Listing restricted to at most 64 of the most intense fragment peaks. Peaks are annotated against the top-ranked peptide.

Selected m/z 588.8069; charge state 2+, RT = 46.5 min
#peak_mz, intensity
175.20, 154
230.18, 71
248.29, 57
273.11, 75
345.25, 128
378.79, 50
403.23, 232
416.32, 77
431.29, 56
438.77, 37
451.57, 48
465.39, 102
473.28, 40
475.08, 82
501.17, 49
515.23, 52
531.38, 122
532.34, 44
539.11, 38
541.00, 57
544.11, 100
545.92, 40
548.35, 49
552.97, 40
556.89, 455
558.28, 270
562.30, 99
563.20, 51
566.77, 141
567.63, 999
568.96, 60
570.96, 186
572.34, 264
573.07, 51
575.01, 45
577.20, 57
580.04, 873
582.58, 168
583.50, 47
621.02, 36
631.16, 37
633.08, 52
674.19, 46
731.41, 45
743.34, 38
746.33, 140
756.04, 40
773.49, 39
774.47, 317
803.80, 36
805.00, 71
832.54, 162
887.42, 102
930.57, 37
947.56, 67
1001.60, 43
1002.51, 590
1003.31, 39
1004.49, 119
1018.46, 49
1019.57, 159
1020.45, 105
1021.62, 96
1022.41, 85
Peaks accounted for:
precursor-H2O²⁺ 580.04
b7 1002.51
b5 774.47
y3 403.23
y7 832.54
y1 175.20
b1 345.25
b6 887.42
b2 416.32
y2-NH3 273.11
y4-NH3 515.23
y6-H2O 743.34
Proposed sequence: (tmt)-DAQTELDR
ID confidence: very strong, 99%
Also possible: none
Calculated monoisotopic mass: 1175.5985 Da | Precursor error: +0.6 ppm | Backbone bonds with an ion: 5 of 7 | Protein: Flagellar-associated protein (PAPYR_5659, A0ABQ8ULV6) | Residues: 155-162 | Protein's organism: Paratrimastix pyriformis | Measured neutral mass: 1175.599 Da | Order not fixed by the main ion series: Q3-E5

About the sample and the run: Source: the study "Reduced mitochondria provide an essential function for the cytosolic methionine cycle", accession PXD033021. Sample species: Paratrimastix pyriformis. Experimental condition: material: cells; tmt channels: differential centrifugation subcellular fractions (LOPIT). Proteolytic enzyme: trypsin. Instrument used: Orbitrap Fusion. Fragmentation used: CID. Fragment tolerance: 0.5 m/z.